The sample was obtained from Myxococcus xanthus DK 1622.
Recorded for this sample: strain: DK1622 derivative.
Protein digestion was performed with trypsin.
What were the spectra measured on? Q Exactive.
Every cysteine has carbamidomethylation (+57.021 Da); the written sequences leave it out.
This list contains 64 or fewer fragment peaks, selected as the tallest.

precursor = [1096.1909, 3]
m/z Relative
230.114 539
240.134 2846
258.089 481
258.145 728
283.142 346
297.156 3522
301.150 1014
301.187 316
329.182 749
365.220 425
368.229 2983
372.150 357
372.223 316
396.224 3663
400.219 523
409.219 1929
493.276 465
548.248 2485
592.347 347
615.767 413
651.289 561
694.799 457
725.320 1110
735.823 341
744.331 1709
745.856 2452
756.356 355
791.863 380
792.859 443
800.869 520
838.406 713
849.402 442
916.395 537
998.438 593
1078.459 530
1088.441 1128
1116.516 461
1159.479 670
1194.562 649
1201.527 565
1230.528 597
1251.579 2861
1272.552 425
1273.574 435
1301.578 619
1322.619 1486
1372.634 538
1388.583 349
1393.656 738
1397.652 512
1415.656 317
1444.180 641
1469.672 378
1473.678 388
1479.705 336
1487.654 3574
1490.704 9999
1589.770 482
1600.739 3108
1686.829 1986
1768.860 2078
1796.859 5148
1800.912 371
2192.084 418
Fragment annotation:
409.219 → y3
725.320 → y6
838.406 → y7
998.438 → y8
548.248 → y9(2+)
1194.562 → y10
1251.579 → y11
1322.619 → y12
1393.656 → y13
1490.704 → y14
745.856 → y14(2+)
1589.770 → y15
1686.829 → y16
1415.656 → y26(2+)
1444.180 → y27(2+)
1479.705 → y28(2+)
258.145 → b3
329.182 → b4
400.219 → b5
1116.516 → b11
1301.578 → b13
1372.634 → b14
1487.654 → b15
744.331 → b15(2+)
1600.739 → b16
800.869 → b16(2+)
849.402 → b17(2+)
1796.859 → b18
2192.084 → b23
1078.459 → y9-NH3
1473.678 → y14-NH3
240.134 → b3-H2O
735.823 → b15-NH3(2+)
791.863 → b16-H2O(2+)
301.187 → a4
372.223 → a5
1768.860 → a18
230.114 → internal-SAA
258.089 → internal-PC
297.156 → internal-PAAG
301.150 → internal-SAAA
365.220 → internal-PVPA
372.150 → internal-NAAD
396.224 → internal-PAAGV
493.276 → internal-PVPAAG
Candidate: VSAAAGDCEVRNAADLPVPAAGVPCISNDSFR - very high
Modifications: only the fixed ones | Monoisotopic mass: 3285.5507 Da | Error: +0.1 ppm | Backbone bonds with an ion: 20 of 31 | Organism: Myxococcus xanthus | Neutral mass: 3285.551 Da | Order not fixed by the main ion series: V1-A3, D7-R11, N12-A13, S27-D29, S30-R32